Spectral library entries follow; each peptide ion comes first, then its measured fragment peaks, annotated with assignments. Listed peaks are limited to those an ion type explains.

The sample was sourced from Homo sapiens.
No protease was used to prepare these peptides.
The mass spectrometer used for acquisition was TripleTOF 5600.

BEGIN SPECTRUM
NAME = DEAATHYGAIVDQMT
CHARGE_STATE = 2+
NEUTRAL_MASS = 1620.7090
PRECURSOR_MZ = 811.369
         m/z          int   annotation
    217.0810         13.0           a2
    245.0730         19.4           b2
    316.1130         14.0           b3
    343.1580         19.1     int. VDQ
    597.2670         17.8           a6
    607.2430         13.5       b6-H2O
    625.2530         24.7           b6
    760.3310         13.0       y7-NH3
    788.3280         21.7           b7
    802.3430         19.2 parent-H2O++
    845.3440         21.9           b8
    898.3970         13.8       b9-H2O
    916.3750        100.0           b9
   1029.4690         67.7          b10
   1128.5320         51.1          b11
   1243.5660         25.3          b12
   1343.6331         17.3          a13
   1371.6180         52.5          b13
   1502.6790         17.8          b14
END SPECTRUM
How sure: very strong, 99%

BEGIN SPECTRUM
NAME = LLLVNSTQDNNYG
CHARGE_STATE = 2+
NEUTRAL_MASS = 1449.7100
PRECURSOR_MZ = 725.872
         m/z          int   annotation
    136.0780         67.2        imm Y
    199.1790         59.4           a2
    227.1780        100.0           b2
    239.1010         33.3           y2
    340.2640         59.4           b3
    439.3290         30.6           b4
    440.2870         11.7    int. LLVN
    794.3010         15.8       y7-NH3
    881.3400         20.3       y8-NH3
    984.5730         16.7           b9
    995.3800         12.6       y9-NH3
   1080.5640         13.6      b10-H2O
   1094.4530         17.2      y10-NH3
   1098.5811         17.2          b10
END SPECTRUM
How sure: very strong, 99%

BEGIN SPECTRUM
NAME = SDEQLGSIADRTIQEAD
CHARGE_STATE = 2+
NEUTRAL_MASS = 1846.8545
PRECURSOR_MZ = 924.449
         m/z          int   annotation
    442.1480         14.4       b4-H2O
    444.1760         11.3       y4-H2O
    460.1760         17.5           b4
    462.1870          8.8           y4
    573.2580          9.1           b5
    832.4380          9.5           y7
    947.4780         20.3           y8
   1018.4820         44.8           y9
   1131.5630         21.3          y10
   1172.5460         10.8          b11
   1218.6219         14.6          y11
   1273.6270         14.8          b12
   1275.6360        100.0          y12
   1386.7460         49.3          b13
   1388.7000         26.6          y13
   1626.7880         15.2      b15-NH3
END SPECTRUM
How sure: very strong, 98%